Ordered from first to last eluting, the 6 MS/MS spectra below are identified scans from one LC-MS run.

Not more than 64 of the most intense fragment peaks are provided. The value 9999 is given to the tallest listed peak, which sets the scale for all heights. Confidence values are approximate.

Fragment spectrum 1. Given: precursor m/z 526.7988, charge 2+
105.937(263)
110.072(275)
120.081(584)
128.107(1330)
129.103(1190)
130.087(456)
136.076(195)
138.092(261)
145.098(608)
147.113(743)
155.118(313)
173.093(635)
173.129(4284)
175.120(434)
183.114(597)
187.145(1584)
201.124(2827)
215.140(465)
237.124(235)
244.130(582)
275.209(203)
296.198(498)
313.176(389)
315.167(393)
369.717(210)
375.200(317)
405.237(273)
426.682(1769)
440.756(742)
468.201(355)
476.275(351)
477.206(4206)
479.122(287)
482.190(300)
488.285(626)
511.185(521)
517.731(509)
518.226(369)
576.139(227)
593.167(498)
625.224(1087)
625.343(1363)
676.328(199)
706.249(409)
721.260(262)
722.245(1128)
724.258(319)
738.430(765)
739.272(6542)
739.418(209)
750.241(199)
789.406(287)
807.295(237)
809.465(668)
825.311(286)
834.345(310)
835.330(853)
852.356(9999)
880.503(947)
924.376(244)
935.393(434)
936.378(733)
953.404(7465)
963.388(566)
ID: TAAALHLAER (0.90)
Peak identities: 175.120 = y1+ +R, 375.200 = y3+ +AE, 488.285 = y4+ +L, 625.343 = y5+ +H, 313.176 = y5++, 738.430 = y6+ +L, 369.717 = y6++, 809.465 = y7+ +A, 405.237 = y7++, 880.503 = y8+ +A, 440.756 = y8++, 476.275 = y9++ +A, 173.093 = b2+ +TA, 244.130 = b3+ +A, 315.167 = b4+ +A, 145.098 = a2+, 110.072 = immonium H

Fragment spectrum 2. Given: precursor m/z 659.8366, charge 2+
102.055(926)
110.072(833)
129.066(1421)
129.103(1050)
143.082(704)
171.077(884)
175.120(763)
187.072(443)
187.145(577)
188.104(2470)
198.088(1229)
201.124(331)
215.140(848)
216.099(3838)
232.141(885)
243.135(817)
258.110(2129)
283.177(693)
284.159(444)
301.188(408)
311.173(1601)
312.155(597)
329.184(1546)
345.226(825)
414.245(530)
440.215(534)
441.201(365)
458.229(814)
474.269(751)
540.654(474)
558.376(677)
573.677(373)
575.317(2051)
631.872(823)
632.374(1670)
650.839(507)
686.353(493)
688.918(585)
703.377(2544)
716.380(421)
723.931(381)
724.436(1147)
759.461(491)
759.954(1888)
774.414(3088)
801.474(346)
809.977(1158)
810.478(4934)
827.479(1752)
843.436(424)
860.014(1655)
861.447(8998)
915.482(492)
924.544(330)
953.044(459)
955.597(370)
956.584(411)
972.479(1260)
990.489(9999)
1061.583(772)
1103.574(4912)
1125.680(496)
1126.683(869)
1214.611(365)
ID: NTLESAQTELGR (0.99)
Peak identities: 175.120 = y1+ +R, 232.141 = y2+ +G, 345.226 = y3+ +L, 474.269 = y4+ +E, 575.317 = y5+ +T, 703.377 = y6+ +Q, 774.414 = y7+ +A, 861.447 = y8+ +S, 990.489 = y9+ +E, 1103.574 = y10+ +L, 216.099 = b2+ +NT, 329.184 = b3+ +L, 458.229 = b4+ +E, 686.353 = y6-NH3+, 843.436 = y8-H2O+, 972.479 = y9-H2O+, 198.088 = b2-H2O+, 311.173 = b3-H2O+, 312.155 = b3-NH3+, 440.215 = b4-H2O+, 441.201 = b4-NH3+, 188.104 = a2+, 301.188 = a3+, 187.145 = internal-TL-CO, 215.140 = internal-TL, 243.135 = internal-LE, 102.055 = immonium E
Probably mixed in: AGEVTAALHGLKPGDKVGVR, 3+, precursor 659.05. Ions: 129.066 = b2+, 258.110 = b3+, 558.376 = y5+, 827.479 = y8+, 1125.680 = y11+

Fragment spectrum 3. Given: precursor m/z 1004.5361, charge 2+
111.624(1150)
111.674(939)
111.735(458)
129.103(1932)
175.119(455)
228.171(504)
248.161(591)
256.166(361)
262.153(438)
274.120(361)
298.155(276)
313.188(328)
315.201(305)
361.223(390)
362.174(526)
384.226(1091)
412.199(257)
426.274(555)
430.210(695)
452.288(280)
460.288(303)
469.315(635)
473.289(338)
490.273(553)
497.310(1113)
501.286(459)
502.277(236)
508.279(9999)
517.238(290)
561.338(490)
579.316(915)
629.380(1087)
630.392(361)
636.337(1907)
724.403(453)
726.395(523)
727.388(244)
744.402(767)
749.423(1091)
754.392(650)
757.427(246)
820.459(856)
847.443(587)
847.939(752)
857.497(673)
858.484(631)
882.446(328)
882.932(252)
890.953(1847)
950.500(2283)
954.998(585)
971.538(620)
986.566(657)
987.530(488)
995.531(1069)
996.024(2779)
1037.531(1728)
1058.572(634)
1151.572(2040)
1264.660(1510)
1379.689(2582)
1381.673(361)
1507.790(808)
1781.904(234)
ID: VKSWKDLNSPEYTVVSR (0.99)
Peak identities: 175.119 = y1+ +R, 262.153 = y2+ +S, 361.223 = y3+ +V, 460.288 = y4+ +V, 561.338 = y5+ +T, 724.403 = y6+ +Y, 950.500 = y8+ +PE, 1037.531 = y9+ +S, 1151.572 = y10+ +N, 1264.660 = y11+ +L, 1379.689 = y12+ +D, 1507.790 = y13+ +K, 754.392 = y13++, 847.443 = y14++ +W, 890.953 = y15++ +S, 954.998 = y16++ +K, 228.171 = b2+ +VK, 315.201 = b3+ +S, 501.286 = b4+ +W, 629.380 = b5+ +K, 744.402 = b6+ +D, 857.497 = b7+ +L, 971.538 = b8+ +N, 1058.572 = b9+ +S, 882.446 = y15-NH3++, 726.395 = b6-H2O+, 727.388 = b6-NH3+, 473.289 = a4+, 995.531 = precursor-H2O++, 996.024 = precursor-NH3++, 274.120 = internal-SW, 430.210 = internal-WKD, 847.939 = y14++ isotope

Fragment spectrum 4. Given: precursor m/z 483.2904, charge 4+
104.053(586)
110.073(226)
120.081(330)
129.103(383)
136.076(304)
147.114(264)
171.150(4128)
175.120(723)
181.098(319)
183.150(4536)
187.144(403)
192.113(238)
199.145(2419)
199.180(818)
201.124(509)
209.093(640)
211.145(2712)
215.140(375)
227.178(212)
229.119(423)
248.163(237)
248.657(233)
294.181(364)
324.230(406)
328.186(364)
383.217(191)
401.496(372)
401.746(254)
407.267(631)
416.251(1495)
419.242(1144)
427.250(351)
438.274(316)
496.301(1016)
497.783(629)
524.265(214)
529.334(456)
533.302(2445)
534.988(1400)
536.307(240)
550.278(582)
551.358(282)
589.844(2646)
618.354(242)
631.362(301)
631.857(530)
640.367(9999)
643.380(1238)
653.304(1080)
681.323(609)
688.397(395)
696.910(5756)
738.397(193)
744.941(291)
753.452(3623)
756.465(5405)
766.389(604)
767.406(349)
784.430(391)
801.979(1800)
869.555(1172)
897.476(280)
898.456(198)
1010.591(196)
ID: VVEPLITLALRNDLHAR (0.99)
Peak identities: 175.120 = y1+ +R, 383.217 = y3+ +HA, 192.113 = y3++, 496.301 = y4+ +L, 248.657 = y4++, 497.783 = y8++, 533.302 = y9++ +A, 589.844 = y10++ +L, 640.367 = y11++ +T, 427.250 = y11+++, 696.910 = y12++ +I, 753.452 = y13++ +L, 801.979 = y14++ +P, 534.988 = y14+++, 401.496 = y14++++, 199.145 = b2+ +VV, 328.186 = b3+ +E, 631.362 = y11-H2O++, 631.857 = y11-NH3++, 688.397 = y12-NH3++, 744.941 = y13-NH3++, 171.150 = a2+, 183.150 = internal-PL-CO, 187.144 = internal-IT-CO, 199.180 = internal-LI-CO, 201.124 = internal-VE-CO, 211.145 = internal-PL, 215.140 = internal-IT, 227.178 = internal-LI, 229.119 = internal-VE, 324.230 = internal-PLI, 110.073 = immonium H, 401.746 = y14++++ isotope

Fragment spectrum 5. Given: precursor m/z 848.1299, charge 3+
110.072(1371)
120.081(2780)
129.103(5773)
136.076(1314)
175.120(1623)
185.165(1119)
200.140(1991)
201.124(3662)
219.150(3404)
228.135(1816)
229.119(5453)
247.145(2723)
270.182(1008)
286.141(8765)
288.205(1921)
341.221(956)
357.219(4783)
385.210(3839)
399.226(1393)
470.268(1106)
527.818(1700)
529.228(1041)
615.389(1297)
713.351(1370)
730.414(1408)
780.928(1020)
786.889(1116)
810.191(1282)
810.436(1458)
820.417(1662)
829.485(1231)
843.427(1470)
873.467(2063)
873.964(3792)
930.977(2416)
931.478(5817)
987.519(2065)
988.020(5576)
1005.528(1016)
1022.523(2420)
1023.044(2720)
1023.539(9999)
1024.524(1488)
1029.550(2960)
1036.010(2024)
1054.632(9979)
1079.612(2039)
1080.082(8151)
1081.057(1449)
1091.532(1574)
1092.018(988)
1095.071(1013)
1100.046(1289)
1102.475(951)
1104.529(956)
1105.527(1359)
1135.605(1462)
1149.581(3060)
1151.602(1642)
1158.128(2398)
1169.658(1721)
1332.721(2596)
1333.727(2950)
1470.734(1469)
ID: VEGVIALDGENIYDPKVDVVELR (0.90)
Peak identities: 175.120 = y1+ +R, 288.205 = y2+ +L, 615.389 = y5+ +VVE, 730.414 = y6+ +D, 829.485 = y7+ +V, 1054.632 = y9+ +PK, 527.818 = y9++, 1169.658 = y10+ +D, 1332.721 = y11+ +Y, 873.467 = y15++, 930.977 = y16++ +D, 987.519 = y17++ +L, 1023.044 = y18++ +A, 229.119 = b2+ +VE, 286.141 = b3+ +G, 385.210 = b4+ +V, 201.124 = a2+, 270.182 = internal-GVI, 341.221 = internal-GVIA, 399.226 = internal-EGVI, 136.076 = immonium Y, 873.964 = y15++ isotope, 1333.727 = y11+ isotope

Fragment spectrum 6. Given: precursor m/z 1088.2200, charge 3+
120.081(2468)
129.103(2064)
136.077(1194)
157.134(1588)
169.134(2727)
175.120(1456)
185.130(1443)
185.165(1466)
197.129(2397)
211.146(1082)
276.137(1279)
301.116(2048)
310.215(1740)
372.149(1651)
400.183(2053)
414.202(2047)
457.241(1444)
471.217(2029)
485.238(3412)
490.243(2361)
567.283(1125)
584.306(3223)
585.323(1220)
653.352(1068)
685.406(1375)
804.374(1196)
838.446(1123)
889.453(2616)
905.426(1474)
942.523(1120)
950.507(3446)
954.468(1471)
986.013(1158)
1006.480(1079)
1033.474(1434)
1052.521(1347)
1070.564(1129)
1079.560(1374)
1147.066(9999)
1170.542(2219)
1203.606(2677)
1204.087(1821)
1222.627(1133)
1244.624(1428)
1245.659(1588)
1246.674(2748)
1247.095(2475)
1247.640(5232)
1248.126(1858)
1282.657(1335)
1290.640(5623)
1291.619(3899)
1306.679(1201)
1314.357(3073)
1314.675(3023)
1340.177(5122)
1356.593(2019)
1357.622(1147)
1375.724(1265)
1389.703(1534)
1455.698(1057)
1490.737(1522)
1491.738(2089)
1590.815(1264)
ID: AINDAVVSSLPALAEAGVEVWHQTGAADWER (0.99)
Peak identities: 175.120 = y1+ +R, 490.243 = y3+ +WE, 804.374 = y7+, 905.426 = y8+ +T, 1033.474 = y9+ +Q, 1170.542 = y10+ +H, 1356.593 = y11+ +W, 1455.698 = y12+ +V, 1006.480 = y18++, 1147.066 = y21++ +PAL, 1203.606 = y22++ +L, 1247.095 = y23++ +S, 1290.640 = y24++ +S, 1340.177 = y25++ +V, 1389.703 = y26++ +V, 185.130 = b2+ +AI, 414.202 = b4+ +ND, 485.238 = b5+ +A, 584.306 = b6+ +V, 567.283 = b6-NH3+, 157.134 = a2+, 457.241 = a5+, 211.146 = internal-LP, 301.116 = internal-NDA, 400.183 = internal-NDAV

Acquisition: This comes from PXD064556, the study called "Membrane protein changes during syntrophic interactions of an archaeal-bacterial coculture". Species listed for the study: Nitratidesulfovibrio vulgaris str. Hildenborough and Methanococcus maripaludis S2. Protease used: trypsin. The peptide ions were fragmented by HCD; the mass spectrometer was Orbitrap Exploris 480.